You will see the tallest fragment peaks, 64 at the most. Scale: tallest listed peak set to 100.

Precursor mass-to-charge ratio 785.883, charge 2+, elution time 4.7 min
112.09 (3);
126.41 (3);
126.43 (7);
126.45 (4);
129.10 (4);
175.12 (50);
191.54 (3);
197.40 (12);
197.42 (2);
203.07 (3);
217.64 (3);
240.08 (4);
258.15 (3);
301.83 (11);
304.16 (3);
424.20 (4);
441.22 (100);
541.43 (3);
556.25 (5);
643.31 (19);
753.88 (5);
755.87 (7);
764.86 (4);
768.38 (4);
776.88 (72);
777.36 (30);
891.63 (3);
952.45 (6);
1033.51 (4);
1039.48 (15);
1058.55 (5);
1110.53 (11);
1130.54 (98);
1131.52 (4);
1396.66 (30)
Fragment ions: y3 (441.22) | b12 (1130.54) | parent-H2O²⁺ (776.88) | y1 (175.12) | parent-NH3²⁺ (777.36) | y12²⁺ (643.31) | y9-NH3 (1039.48) | y10-NH3 (1110.53) | y8-NH3 (952.45) | y4 (556.25) | a2 (129.10) | y3-NH3 (424.20) | a3 (258.15) | y2 (304.16)
Shortlist:
  VGESAASSGLRDHER - 0.90
Modified residues: none | Calculated mass: 1569.7495 Da | Bond coverage: 5 of 14 | Taxon: Sordaria macrospora | Measured neutral mass: 1569.751 Da | Residues the ladder does not order: V1-E3, S4-R11

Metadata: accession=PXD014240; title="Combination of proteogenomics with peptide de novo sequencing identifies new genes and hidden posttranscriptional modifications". The biological source of the sample is Sordaria macrospora. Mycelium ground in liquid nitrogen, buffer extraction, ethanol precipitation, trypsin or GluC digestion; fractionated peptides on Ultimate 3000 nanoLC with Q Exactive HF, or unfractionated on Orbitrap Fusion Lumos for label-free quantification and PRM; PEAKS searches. Recorded for this sample: strain: R19027 (wild type); genotype: wild type; genome: PRJNA391581; material: mycelium; time: 7 days; medium: BMM liquid medium; method: trypsin digestion, pH 8. Digestion protease: trypsin.